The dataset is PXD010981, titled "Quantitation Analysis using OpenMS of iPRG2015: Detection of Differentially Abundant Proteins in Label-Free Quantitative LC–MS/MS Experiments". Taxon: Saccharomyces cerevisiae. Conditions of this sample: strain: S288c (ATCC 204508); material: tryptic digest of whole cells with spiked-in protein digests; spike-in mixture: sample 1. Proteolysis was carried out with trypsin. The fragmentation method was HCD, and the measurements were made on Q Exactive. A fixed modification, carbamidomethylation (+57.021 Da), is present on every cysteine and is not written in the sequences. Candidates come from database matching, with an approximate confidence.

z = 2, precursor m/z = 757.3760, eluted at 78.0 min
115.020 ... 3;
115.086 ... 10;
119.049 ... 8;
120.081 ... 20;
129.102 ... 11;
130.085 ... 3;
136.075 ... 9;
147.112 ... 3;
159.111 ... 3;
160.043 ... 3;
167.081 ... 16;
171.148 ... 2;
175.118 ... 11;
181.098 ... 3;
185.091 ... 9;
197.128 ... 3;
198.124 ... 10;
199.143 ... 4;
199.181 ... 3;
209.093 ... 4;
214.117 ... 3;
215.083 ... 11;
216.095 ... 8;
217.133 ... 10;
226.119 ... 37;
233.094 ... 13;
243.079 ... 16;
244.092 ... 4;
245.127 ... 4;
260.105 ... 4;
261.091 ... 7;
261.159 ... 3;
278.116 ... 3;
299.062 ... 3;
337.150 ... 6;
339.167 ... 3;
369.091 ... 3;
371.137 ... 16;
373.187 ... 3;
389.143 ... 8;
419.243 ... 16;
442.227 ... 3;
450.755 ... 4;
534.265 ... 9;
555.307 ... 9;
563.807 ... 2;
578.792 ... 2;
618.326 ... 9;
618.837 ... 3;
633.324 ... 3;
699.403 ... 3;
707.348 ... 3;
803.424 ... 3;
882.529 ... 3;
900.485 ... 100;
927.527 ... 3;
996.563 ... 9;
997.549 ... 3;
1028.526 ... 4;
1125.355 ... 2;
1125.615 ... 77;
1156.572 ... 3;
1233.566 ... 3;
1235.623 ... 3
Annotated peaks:
- 175.118: y1 +R
- 419.243: y3 +IM
- 534.265: y4 +D
- 633.324: y5 +V
- 803.424: y7 +GL
- 900.485: y8 +P
- 450.755: y8^2+
- 1125.615: y10 +PQ
- 261.091: b2 +EM
- 389.143: b3 +Q
- 618.326: y11-H2O^2+
- 243.079: b2-H2O
- 371.137: b3-H2O
- 233.094: a2
- 198.124: internal-QP-CO
- 226.119: internal-QP
- 260.105: internal-MQ
Sequence: EMQPQPGLVDIMR - 99%
Monoisotopic mass: 1512.7429 Da; Mass error: -3.6 ppm; Share of listed intensity explained: 59%; Bonds covered: 8 of 12; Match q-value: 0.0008; Protein: Uncharacterized hydrolase YOR131C (YOR131C, Q12486); Measured neutral mass: 1512.737 Da; Residues the ladder does not order: E1-M2, P4-Q5, G7-L8, I11-M12